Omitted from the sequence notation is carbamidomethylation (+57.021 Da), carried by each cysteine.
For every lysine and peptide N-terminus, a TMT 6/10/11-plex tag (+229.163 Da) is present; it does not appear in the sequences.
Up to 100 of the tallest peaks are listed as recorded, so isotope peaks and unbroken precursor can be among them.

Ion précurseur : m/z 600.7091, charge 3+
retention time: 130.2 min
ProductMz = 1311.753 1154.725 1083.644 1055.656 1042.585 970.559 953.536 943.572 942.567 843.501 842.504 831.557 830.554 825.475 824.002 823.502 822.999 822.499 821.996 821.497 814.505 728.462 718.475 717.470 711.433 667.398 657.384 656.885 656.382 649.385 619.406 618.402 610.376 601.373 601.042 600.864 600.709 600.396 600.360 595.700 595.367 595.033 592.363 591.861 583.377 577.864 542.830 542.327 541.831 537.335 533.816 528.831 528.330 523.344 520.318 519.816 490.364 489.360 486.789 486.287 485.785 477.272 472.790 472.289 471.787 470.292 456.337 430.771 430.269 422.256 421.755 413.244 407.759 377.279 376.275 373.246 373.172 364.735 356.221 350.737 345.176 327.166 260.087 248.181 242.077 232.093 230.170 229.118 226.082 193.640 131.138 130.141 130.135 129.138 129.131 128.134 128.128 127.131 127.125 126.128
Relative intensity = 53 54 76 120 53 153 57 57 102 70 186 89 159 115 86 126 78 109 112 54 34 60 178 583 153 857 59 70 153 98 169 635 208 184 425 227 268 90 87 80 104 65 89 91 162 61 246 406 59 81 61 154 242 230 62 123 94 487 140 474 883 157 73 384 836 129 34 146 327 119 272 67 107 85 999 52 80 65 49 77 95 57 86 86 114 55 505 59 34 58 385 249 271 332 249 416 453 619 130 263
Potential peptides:
#1 RTLQNQLVELK (confidence 0.99)
Modified residues: only the fixed ones; Calculated mass: 1799.1035 Da; Mass error: +1.1 ppm; Share of listed intensity explained: 72%; Protein: Microtubule-actin cross-linking factor 1, isoforms 1/2/3/4/5 (MACF1, Q9UPN3); Taxon: Homo sapiens; Neutral mass: 1799.105 Da; Residues the ladder does not order: T2-Q4
Labelled peaks: tag reporter (126.13), tag reporter (127.13), tag reporter (127.13), tag reporter (128.13), tag reporter (128.13), tag reporter (129.13), tag reporter (129.14), tag reporter (130.14), tag reporter (130.14), tag reporter (131.14), b1++ (193.64), VE internal (229.12), intact tag (230.17), b4-NH3++ (356.22), b4++ (364.74), y1 (376.28), y1 iso1 (377.28), b5-NH3++ (413.24), b5++ (421.76), b5++ iso1 (422.26), b2-NH3 (470.29), y10+++ (472.29), b6-NH3++ (477.27), b6++ (485.79), b6++ iso1 (486.29), b6++ iso2 (486.79), y2 (489.36), y2 iso1 (490.36), b7-NH3++ (533.82), b7++ (542.33), b7++ iso1 (542.83), b3-NH3 (583.38), b8++ (591.86), b8++ iso1 (592.36), parent-NH3+++ (595.03), parent-NH3+++ iso1 (595.37), parent-NH3+++ iso2 (595.70), parent+++ (600.71), parent+++ iso1 (601.04), parent+++ iso2 (601.37), y3 (618.40), y3 iso1 (619.41), b9++ (656.38), b9++ iso1 (656.89), b9++ iso2 (657.38), b4-NH3 (711.43), y4 (717.47), y4 iso1 (718.48), b4 (728.46), a5 (814.51), b5-NH3 (825.48), y5 (830.55), y5 iso1 (831.56), b5 (842.50), b5 iso1 (843.50), a6 (942.57), a6 iso1 (943.57), b6-NH3 (953.54), b6 (970.56), a7 (1055.66), b7 (1083.64), b9 (1311.75)

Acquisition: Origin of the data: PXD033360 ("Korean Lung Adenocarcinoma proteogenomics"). The sample comes from Homo sapiens. Experimental condition: material: lung tissue; clinical group: never-smoker lung adenocarcinoma without EGFR or ALK alteration; extract: tryptic peptides, high-pH reversed-phase fraction, global proteome; fraction: 9. Digested with trypsin. Setup: Q Exactive, HCD.